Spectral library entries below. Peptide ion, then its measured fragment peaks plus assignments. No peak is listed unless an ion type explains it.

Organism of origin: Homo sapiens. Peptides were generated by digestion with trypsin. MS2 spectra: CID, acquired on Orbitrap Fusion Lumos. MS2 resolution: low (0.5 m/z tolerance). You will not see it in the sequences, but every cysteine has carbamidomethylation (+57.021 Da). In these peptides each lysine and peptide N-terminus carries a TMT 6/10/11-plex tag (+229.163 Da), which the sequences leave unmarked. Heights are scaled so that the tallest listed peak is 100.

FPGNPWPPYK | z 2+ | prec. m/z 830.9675
```
349.2 ; intensité 6 a(1)+
376.3 ; intensité 11 y(1)+
377.3 ; intensité 21 b(1)+
617.4 ; intensité 3 a(4)+
636.5 ; intensité 12 y(3)+
642.9 ; intensité 15 y(9)++
645.4 ; intensité 31 b(4)+
646.3 ; intensité 4 b(4)+ iso1
733.5 ; intensité 100 y(4)+
734.5 ; intensité 5 y(4)+ iso1
742.4 ; intensité 5 b(5)+
822.2 ; intensité 8 parent-H2O++
900.6 ; intensité 13 a(6)+
919.6 ; intensité 3 y(5)+
928.6 ; intensité 45 b(6)+
1016.7 ; intensité 26 y(6)+
1284.8 ; intensité 45 y(9)+
1285.7 ; intensité 8 b(9)+
```
How sure: 99%

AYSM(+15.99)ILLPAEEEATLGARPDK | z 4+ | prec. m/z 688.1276
```
376.3 ; intensité 10 y(1)+
406.4 ; intensité 15 b(5)++
463.0 ; intensité 67 b(6)++
571.9 ; intensité 100 y(14)+++
588.5 ; intensité 14 y(3)+
609.7 ; intensité 15 y(15)+++
670.4 ; intensité 18 a(4)+
698.4 ; intensité 9 b(4)+
708.6 ; intensité 5 y(11)++
773.1 ; intensité 8 y(12)++
811.5 ; intensité 20 b(5)+
812.5 ; intensité 10 b(5)+ iso1
857.0 ; intensité 62 y(14)++
924.5 ; intensité 15 b(6)+
970.3 ; intensité 7 y(16)++
1037.6 ; intensité 23 b(7)+
1038.6 ; intensité 17 b(7)+ iso1
```
How sure: 99%